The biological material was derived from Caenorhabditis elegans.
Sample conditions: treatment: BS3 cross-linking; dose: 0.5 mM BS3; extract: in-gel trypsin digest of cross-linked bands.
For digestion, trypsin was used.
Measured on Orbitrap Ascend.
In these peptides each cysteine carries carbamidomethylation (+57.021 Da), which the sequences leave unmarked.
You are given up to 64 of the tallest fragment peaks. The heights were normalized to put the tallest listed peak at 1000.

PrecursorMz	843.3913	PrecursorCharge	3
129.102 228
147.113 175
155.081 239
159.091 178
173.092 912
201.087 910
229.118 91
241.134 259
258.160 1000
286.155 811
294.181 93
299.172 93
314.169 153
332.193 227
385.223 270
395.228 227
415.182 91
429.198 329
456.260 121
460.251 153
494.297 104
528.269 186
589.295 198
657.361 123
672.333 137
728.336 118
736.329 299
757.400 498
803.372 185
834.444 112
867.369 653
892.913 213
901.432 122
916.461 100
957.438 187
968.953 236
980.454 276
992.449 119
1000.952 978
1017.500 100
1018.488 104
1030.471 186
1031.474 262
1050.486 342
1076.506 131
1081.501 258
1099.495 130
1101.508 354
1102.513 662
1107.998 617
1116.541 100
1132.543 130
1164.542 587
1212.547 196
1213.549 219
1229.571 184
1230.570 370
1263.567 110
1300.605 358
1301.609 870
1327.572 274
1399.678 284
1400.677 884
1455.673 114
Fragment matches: 129.102 y1-18 | 147.113 y1 | 173.092 a2 | 201.087 b2 | 229.118 int. LD | 314.169 b3 | 332.193 y3 | 429.198 b4 | 460.251 y4 | 528.269 b5 | 589.295 y5 | 672.333 y6-64 | 728.336 y12(2+) | 736.329 y6 | 803.372 y7-64 | 867.369 y7 | 892.913 y15(2+) | 916.461 y8-64 | 957.438 y16(2+) | 968.953 y17-64(2+) | 980.454 y8 | 1000.952 y17(2+) | 1017.500 y9-64 | 1018.488 y18-64(2+) | 1050.486 y18(2+) | 1081.501 y9 | 1099.495 y19-17(2+) | 1107.998 y19(2+) | 1132.543 y20-64(2+) | 1164.542 y20(2+) | 1212.547 y10 | 1213.549 y10+i | 1263.567 y11-64 | 1327.572 y11 | 1455.673 y12
First choice: AELDVSESELKDMTIMM(ox)EQGQK [95%]
Modifications: oxidation on M17; Formula: C103H174N26O41S3; Theoretical neutral mass: 2527.1492 Da; Precursor mass error: +1.1 ppm; Intensity explained: 53%; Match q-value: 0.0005; Source protein: Chromosome condensation protein dpy-27 (dpy-27, P48996); Measured neutral mass: 2527.152 Da; Stretches of unproven order: A1-E2, S8-L10, G20-Q21